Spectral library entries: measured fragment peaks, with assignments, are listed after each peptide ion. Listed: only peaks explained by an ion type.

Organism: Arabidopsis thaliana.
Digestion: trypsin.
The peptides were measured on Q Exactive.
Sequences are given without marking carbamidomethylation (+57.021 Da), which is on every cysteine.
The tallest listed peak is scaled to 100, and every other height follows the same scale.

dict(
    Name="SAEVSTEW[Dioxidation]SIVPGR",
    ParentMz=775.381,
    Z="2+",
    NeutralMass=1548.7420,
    mz=[428.267,541.350,628.382,829.424,846.454,975.493,1076.540,1145.560,1163.575,1262.644],
    intensity=[10,4,8,9,11,18,31,7,100,26],
    ann=["y4","y5","y6","y7-NH3","y7","y8","y9","y10-H2O","y10","y11"]
)
Estimated probability: 90%